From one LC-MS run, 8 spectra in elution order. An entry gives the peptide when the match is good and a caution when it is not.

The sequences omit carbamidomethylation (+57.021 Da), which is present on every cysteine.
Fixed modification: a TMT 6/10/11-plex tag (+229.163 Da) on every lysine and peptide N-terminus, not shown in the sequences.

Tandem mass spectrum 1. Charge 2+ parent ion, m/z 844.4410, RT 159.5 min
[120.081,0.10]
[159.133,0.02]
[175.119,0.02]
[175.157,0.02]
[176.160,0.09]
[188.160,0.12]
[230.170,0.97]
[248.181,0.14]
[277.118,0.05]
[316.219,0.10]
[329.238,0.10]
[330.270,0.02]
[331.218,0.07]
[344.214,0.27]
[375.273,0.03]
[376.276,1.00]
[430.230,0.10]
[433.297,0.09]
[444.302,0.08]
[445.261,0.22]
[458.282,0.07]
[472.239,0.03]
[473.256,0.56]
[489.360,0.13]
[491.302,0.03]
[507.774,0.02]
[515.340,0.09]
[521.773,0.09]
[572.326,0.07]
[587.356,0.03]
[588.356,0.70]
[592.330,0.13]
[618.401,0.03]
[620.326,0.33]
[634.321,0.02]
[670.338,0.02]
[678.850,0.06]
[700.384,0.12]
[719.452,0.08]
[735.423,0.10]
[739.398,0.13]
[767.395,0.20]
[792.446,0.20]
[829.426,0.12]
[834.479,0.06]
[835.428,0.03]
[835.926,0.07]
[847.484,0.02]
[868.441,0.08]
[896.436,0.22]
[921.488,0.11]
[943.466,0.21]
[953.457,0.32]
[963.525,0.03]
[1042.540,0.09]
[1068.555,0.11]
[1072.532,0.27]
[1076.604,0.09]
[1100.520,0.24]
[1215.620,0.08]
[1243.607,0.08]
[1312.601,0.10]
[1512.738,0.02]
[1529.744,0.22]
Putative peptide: NEFFEGFPDK - 99%
Bond coverage: 9 of 9 | Taxon: Homo sapiens
Peak annotations:
| m/z | ion |
|---|---|
| 120.081 | imm F |
| 230.170 | tag ion |
| 277.118 | internal EF |
| 316.219 | a1 |
| 344.214 | b1 |
| 376.276 | y1 |
| 445.261 | a2 |
| 473.256 | b2 |
| 491.302 | y2 |
| 588.356 | y3 |
| 592.330 | a3 |
| 620.326 | b3 |
| 735.423 | y4 |
| 739.398 | a4 |
| 767.395 | b4 |
| 792.446 | y5 |
| 835.428 | precursor-18^2+ |
| 835.926 | precursor-17^2+ |
| 868.441 | a5 |
| 896.436 | b5 |
| 921.488 | y6 |
| 953.457 | b6 |
| 1068.555 | y7 |
| 1072.532 | a7 |
| 1100.520 | b7 |
| 1215.620 | y8 |
| 1312.601 | b9 |

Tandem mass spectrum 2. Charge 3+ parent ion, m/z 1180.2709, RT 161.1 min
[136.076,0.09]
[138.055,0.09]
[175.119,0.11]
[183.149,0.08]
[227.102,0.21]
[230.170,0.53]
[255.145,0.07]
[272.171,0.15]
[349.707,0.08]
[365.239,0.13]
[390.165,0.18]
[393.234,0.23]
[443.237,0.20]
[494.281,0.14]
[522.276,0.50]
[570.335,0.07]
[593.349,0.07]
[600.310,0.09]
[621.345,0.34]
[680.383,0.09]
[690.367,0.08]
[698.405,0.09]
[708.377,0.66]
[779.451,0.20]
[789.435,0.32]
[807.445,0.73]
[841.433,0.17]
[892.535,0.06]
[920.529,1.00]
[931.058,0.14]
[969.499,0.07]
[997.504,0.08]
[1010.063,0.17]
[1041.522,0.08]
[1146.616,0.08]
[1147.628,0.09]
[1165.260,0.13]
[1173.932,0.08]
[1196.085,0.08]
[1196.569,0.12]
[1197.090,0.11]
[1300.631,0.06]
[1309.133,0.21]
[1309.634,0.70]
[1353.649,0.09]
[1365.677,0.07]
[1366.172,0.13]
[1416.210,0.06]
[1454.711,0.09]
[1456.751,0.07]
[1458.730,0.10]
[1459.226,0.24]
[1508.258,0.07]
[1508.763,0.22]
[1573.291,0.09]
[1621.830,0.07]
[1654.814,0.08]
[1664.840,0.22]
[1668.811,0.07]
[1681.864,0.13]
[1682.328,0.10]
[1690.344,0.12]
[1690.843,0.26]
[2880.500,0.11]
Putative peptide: YEVSVIPEYFSGPGTPLTGNAATEEVRGNPR as its M+2 isotope - 99%
Bond coverage: 15 of 30 | Taxon: Homo sapiens
Peak annotations:
| m/z | ion |
|---|---|
| 136.076 | imm Y |
| 175.119 | y1 |
| 227.102 | internal PE |
| 230.170 | tag ion |
| 255.145 | y2-17 |
| 272.171 | y2 |
| 349.707 | y6^2+ |
| 365.239 | a1 |
| 390.165 | internal PEY |
| 393.234 | b1 |
| 443.237 | y4 |
| 494.281 | a2 |
| 522.276 | b2 |
| 593.349 | a3 |
| 600.310 | y11^2+ |
| 621.345 | b3 |
| 680.383 | a4 |
| 690.367 | b4-18 |
| 698.405 | y6 |
| 708.377 | b4 |
| 779.451 | a5 |
| 789.435 | b5-18 |
| 807.445 | b5 |
| 841.433 | y16^2+ |
| 892.535 | a6 |
| 920.529 | b6 |
| 997.504 | y20^2+ |
| 1146.616 | b8 |
| 1147.628 | b8 iso1 |
| 1173.932 | precursor-17^3+ |
| 1196.085 | y23^2+ |
| 1300.631 | y25-17^2+ |
| 1309.133 | y25^2+ |
| 1309.634 | y25^2+ iso1 |
| 1353.649 | y13-17 |
| 1365.677 | y26^2+ |
| 1366.172 | y26^2+ iso1 |
| 1454.711 | y14-17 |
| 1456.751 | b10 |
| 1458.730 | y28^2+ |
| 1459.226 | y28^2+ iso1 |
| 1508.258 | y29^2+ |
| 1508.763 | y29^2+ iso1 |
| 1664.840 | y16-17 |
| 1681.864 | y16 |

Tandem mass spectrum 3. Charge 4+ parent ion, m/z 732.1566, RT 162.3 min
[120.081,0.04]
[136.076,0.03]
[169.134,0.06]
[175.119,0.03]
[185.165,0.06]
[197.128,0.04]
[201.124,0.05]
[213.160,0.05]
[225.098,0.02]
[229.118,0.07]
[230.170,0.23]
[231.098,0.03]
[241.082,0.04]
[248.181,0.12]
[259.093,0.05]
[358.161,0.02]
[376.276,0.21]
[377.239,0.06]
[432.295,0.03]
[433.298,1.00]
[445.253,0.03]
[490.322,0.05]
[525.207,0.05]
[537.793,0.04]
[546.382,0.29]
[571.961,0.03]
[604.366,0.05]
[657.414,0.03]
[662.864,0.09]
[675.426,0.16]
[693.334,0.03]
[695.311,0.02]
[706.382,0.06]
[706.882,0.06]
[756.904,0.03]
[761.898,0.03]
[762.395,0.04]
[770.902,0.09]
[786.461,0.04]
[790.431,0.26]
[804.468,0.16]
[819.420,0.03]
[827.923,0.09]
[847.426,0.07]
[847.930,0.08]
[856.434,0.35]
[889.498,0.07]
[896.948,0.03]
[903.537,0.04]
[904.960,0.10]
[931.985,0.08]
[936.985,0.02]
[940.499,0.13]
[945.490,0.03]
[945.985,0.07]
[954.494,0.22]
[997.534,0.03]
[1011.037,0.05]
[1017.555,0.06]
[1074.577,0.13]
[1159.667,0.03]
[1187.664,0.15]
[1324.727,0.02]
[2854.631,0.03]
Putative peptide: FLNADVQGIHSENGPVLVEELGK as its M+2 isotope - 99%
Bond coverage: 21 of 22 | Taxon: Homo sapiens
Peak annotations:
| m/z | ion |
|---|---|
| 120.081 | imm F |
| 169.134 | internal PV-28 |
| 185.165 | internal VL-28 |
| 197.128 | internal PV |
| 201.124 | internal VE-28 |
| 213.160 | internal VL |
| 225.098 | internal HS |
| 229.118 | internal VE |
| 230.170 | tag ion |
| 231.098 | internal EE-28 |
| 241.082 | internal EE-18 |
| 259.093 | internal EE |
| 358.161 | internal VEE |
| 376.276 | y1 |
| 377.239 | b1 |
| 433.298 | y2 |
| 490.322 | b2 |
| 546.382 | y3 |
| 604.366 | b3 |
| 657.414 | y4-18 |
| 662.864 | b10^2+ |
| 675.426 | y4 |
| 706.382 | b11^2+ |
| 706.882 | b11^2+ iso1 |
| 761.898 | b12-18^2+ |
| 762.395 | b12-17^2+ |
| 770.902 | b12^2+ |
| 786.461 | y5-18 |
| 790.431 | b5 |
| 804.468 | y5 |
| 827.923 | b13^2+ |
| 847.426 | b14-18^2+ |
| 847.930 | b14-18^2+ iso1 |
| 856.434 | b14^2+ |
| 889.498 | b6 |
| 903.537 | y6 |
| 904.960 | b15^2+ |
| 945.490 | b16-18^2+ |
| 945.985 | b16-17^2+ |
| 954.494 | b16^2+ |
| 1011.037 | b17^2+ |
| 1017.555 | b7 |
| 1074.577 | b8 |
| 1159.667 | a9 |
| 1187.664 | b9 |
| 1324.727 | b10 |

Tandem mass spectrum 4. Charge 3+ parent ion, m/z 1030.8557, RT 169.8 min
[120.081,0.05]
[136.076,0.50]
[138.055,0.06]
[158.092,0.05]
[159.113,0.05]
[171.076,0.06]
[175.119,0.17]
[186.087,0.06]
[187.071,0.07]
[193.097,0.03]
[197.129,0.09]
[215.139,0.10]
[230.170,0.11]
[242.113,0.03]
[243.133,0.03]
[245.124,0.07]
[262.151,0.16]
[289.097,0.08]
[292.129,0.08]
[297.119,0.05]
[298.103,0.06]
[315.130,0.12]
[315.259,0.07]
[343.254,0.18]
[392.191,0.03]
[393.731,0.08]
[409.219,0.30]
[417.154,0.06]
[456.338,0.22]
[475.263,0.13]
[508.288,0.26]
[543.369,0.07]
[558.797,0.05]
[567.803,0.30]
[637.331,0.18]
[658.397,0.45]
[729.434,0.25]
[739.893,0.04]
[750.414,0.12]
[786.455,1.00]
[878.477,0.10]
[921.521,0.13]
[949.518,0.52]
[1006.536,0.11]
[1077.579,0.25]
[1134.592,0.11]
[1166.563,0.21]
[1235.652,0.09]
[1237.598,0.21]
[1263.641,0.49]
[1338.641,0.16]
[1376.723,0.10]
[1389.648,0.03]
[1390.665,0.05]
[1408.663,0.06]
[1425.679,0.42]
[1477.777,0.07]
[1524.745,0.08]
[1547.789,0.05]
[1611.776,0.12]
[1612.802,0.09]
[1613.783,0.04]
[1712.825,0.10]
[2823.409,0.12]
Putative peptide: LISDAGYQGEITSVSTACQQLEVFSR as its M+2 isotope - 99%
Bond coverage: 25 of 25 | Taxon: Homo sapiens
Peak annotations:
| m/z | ion |
|---|---|
| 120.081 | imm F |
| 136.076 | imm Y |
| 158.092 | y1-17 |
| 175.119 | y1 |
| 186.087 | internal QG |
| 187.071 | internal DA |
| 197.129 | internal IT-18 |
| 215.139 | internal IT |
| 230.170 | tag ion |
| 243.133 | internal EI |
| 245.124 | y2-17 |
| 262.151 | y2 |
| 289.097 | internal CQ |
| 292.129 | internal YQ |
| 297.119 | internal QGE-18 |
| 315.130 | internal QGE |
| 315.259 | a1 |
| 343.254 | b1 |
| 392.191 | y3-17 |
| 409.219 | y3 |
| 417.154 | internal CQQ |
| 456.338 | b2 |
| 508.288 | y4 |
| 543.369 | b3 |
| 637.331 | y5 |
| 658.397 | b4 |
| 729.434 | b5 |
| 750.414 | y6 |
| 786.455 | b6 |
| 878.477 | y7 |
| 921.521 | a7 |
| 949.518 | b7 |
| 1006.536 | y8 |
| 1077.579 | b8 |
| 1134.592 | b9 |
| 1166.563 | y9 |
| 1235.652 | a10 |
| 1237.598 | y10 |
| 1263.641 | b10 |
| 1338.641 | y11 |
| 1376.723 | b11 |
| 1408.663 | y12-17 |
| 1425.679 | y12 |
| 1477.777 | b12 |
| 1524.745 | y13 |
| 1547.789 | b13-17 |
| 1611.776 | y14 |
| 1712.825 | y15 |

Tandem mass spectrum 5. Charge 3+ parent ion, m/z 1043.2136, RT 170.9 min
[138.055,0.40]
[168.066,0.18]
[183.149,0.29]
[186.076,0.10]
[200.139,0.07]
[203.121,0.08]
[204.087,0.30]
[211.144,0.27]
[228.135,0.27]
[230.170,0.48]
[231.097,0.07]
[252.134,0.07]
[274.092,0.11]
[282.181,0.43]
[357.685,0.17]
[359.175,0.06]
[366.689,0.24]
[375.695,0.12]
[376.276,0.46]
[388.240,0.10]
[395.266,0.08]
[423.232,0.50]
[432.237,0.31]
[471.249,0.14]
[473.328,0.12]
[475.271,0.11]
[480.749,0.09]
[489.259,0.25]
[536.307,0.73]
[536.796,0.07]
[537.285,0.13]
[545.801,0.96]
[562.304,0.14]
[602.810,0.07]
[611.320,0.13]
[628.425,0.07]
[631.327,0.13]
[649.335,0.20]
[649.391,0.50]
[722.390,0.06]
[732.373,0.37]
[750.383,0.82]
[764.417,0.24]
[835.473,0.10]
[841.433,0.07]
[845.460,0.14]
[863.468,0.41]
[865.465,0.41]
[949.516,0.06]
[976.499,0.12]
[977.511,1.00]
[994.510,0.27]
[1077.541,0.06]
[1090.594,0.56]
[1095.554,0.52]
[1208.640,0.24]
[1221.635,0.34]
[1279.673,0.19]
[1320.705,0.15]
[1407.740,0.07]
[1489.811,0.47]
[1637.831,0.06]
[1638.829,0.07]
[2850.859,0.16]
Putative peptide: SASSSTINLMVSTEPLALTETDICK as its M+1 isotope - 99%
Bond coverage: 21 of 24 | Taxon: Homo sapiens
Peak annotations:
| m/z | ion |
|---|---|
| 183.149 | internal PL-28 |
| 200.139 | internal IN-28 |
| 211.144 | internal PL |
| 228.135 | internal IN |
| 230.170 | tag ion |
| 231.097 | internal TE |
| 282.181 | internal PLA |
| 359.175 | internal NLM |
| 376.276 | y1 |
| 388.240 | b2 |
| 395.266 | internal PLAL |
| 475.271 | b3 |
| 536.307 | y2 |
| 562.304 | b4 |
| 631.327 | b5-18 |
| 649.335 | b5 |
| 649.391 | y3 |
| 722.390 | a6 |
| 732.373 | b6-18 |
| 750.383 | b6 |
| 764.417 | y4 |
| 835.473 | a7 |
| 845.460 | b7-18 |
| 863.468 | b7 |
| 865.465 | y5 |
| 949.516 | a8 |
| 976.499 | y6-18 |
| 977.511 | b8 |
| 994.510 | y6 |
| 1077.541 | y7-18 |
| 1090.594 | b9 |
| 1095.554 | y7 |
| 1208.640 | y8 |
| 1221.635 | b10 |
| 1279.673 | y9 |
| 1320.705 | b11 |
| 1407.740 | b12 |
| 1489.811 | y11 |
| 1637.831 | b14 |
| 1638.829 | b14 iso1 |

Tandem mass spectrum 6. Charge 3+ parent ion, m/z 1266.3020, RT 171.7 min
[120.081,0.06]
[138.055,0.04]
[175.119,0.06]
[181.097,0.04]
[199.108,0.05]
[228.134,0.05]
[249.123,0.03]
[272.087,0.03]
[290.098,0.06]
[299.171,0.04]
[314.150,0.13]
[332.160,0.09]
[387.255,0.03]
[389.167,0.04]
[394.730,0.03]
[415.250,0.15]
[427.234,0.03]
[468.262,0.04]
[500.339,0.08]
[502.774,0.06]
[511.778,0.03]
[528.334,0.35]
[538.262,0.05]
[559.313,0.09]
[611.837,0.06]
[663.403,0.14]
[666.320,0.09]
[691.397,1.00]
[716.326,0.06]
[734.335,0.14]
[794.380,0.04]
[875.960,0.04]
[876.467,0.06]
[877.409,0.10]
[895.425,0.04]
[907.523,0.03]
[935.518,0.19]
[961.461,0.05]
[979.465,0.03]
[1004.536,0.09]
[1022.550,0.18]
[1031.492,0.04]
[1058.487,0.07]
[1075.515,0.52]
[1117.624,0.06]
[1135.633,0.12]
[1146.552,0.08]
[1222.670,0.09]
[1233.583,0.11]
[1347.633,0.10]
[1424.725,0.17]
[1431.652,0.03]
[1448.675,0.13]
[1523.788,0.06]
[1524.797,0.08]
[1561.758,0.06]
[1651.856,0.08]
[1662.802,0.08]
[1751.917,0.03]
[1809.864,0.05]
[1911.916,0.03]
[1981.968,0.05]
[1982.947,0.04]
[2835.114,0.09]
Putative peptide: GQLYPFSLSSDVQVATFTLTNSAPM[+15.9949]TQSFQER as its M+1 isotope - 80%; alternatively GQLYPFSLSSDVQVATFTLTNSAP[+15.9949]MTQSFQER as its M+1 isotope - 5%
The fragments leave the site open.
Taxon: Homo sapiens
Peak annotations for the first candidate:
| m/z | ion |
|---|---|
| 120.081 | imm F |
| 175.119 | y1 |
| 228.134 | internal VQ |
| 249.123 | internal TF |
| 272.087 | internal SSD-18 |
| 290.098 | internal SSD |
| 299.171 | internal QVA |
| 314.150 | internal PFS-18 |
| 332.160 | internal PFS |
| 387.255 | a2 |
| 389.167 | internal SSDV |
| 415.250 | b2 |
| 500.339 | a3 |
| 528.334 | b3 |
| 663.403 | a4 |
| 666.320 | y5 |
| 691.397 | b4 |
| 794.380 | y6 |
| 877.409 | y7-18 |
| 895.425 | y7 |
| 907.523 | a6 |
| 935.518 | b6 |
| 1004.536 | b7-18 |
| 1022.550 | b7 |
| 1075.515 | y9-64 |
| 1117.624 | b8-18 |
| 1135.633 | b8 |
| 1146.552 | y10-64 |
| 1222.670 | b9 |
| 1233.583 | y11-64 |
| 1347.633 | y12-64 |
| 1424.725 | b11 |
| 1448.675 | y13-64 |
| 1523.788 | b12 |
| 1524.797 | b12 iso1 |
| 1561.758 | y14-64 |
| 1651.856 | b13 |
| 1662.802 | y15-64 |
| 1809.864 | y16-64 |
| 1981.968 | y18-64 |

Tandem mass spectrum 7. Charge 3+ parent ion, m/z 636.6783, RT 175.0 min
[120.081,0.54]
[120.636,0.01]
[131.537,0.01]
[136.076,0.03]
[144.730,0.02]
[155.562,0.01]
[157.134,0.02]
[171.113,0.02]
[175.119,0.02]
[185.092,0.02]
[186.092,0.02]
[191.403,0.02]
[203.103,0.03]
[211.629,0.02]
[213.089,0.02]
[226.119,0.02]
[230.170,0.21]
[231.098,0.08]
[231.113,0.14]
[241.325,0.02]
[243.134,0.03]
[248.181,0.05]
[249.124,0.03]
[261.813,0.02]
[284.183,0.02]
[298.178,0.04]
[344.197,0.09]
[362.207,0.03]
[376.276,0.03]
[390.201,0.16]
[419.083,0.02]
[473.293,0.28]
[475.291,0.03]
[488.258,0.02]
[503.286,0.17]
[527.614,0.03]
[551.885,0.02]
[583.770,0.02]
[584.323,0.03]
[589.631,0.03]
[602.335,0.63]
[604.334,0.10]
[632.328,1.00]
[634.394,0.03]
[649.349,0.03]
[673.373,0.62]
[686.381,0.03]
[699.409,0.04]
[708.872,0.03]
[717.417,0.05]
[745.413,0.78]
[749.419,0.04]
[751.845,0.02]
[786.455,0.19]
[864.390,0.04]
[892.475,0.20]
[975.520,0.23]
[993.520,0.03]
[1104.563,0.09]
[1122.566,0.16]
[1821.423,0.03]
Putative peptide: CLELFTELAED[-18.0106]K - 90%
Bond coverage: 11 of 11 | Taxon: Homo sapiens
Peak annotations:
| m/z | ion |
|---|---|
| 120.081 | imm F |
| 203.103 | internal TE-28 |
| 213.089 | internal TE-18 |
| 230.170 | tag ion |
| 231.098 | internal TE |
| 231.113 | internal FT-18 |
| 243.134 | internal LE |
| 249.124 | internal FT |
| 362.207 | a1 |
| 376.276 | y1 |
| 390.201 | b1 |
| 473.293 | y2 |
| 475.291 | a2 |
| 503.286 | b2 |
| 584.323 | y3-18 |
| 602.335 | y3 |
| 604.334 | a3 |
| 632.328 | b3 |
| 673.373 | y4 |
| 717.417 | a4 |
| 745.413 | b4 |
| 786.455 | y5 |
| 892.475 | b5 |
| 975.520 | b6-18 |
| 993.520 | b6 |
| 1104.563 | b7-18 |
| 1122.566 | b7 |

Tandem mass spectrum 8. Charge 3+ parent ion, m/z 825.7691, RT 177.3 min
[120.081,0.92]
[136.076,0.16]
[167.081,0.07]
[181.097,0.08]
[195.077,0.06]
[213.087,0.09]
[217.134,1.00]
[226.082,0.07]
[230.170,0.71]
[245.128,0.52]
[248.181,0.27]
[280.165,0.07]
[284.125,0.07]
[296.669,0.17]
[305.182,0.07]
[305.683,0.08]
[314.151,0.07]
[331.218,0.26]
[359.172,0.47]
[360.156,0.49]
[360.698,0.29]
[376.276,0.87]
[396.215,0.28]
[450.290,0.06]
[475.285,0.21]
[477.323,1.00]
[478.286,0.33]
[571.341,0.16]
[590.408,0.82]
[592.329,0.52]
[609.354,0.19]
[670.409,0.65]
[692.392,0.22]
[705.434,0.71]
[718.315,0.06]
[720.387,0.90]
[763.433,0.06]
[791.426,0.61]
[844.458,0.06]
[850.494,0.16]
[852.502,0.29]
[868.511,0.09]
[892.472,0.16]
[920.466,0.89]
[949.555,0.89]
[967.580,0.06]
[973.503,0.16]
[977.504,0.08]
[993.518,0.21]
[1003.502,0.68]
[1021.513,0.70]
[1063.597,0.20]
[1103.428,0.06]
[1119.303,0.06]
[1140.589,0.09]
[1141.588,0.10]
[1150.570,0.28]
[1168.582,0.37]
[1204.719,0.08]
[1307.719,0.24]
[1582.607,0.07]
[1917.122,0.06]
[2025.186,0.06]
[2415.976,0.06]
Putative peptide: TFNQAETFPFNPFDLTK - 99%
Bond coverage: 15 of 16 | Taxon: Homo sapiens
Peak annotations:
| m/z | ion |
|---|---|
| 120.081 | imm F |
| 217.134 | internal FP-28 |
| 230.170 | tag ion |
| 245.128 | internal FP |
| 331.218 | b1 |
| 359.172 | internal PFN |
| 360.156 | internal PFD |
| 376.276 | y1 |
| 450.290 | a2 |
| 475.285 | y6^2+ |
| 477.323 | y2 |
| 478.286 | b2 |
| 590.408 | y3 |
| 592.329 | b3 |
| 692.392 | a4 |
| 705.434 | y4 |
| 718.315 | internal PFNPFD |
| 720.387 | b4 |
| 763.433 | a5 |
| 791.426 | b5 |
| 852.502 | y5 |
| 892.472 | a6 |
| 920.466 | b6 |
| 949.555 | y6 |
| 993.518 | a7 |
| 1003.502 | b7-18 |
| 1021.513 | b7 |
| 1063.597 | y7 |
| 1140.589 | a8 |
| 1141.588 | a8 iso1 |
| 1150.570 | b8-18 |
| 1168.582 | b8 |
| 1307.719 | y9 |

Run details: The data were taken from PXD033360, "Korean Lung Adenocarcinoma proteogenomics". The analysed material came from Homo sapiens. Experimental condition: material: lung tissue; clinical group: never-smoker lung adenocarcinoma without EGFR or ALK alteration; extract: tryptic peptides, high-pH reversed-phase fraction, global proteome; fraction: 16. Protease for the digest: trypsin. Mass spectrometer: Q Exactive. Fragmentation method: HCD.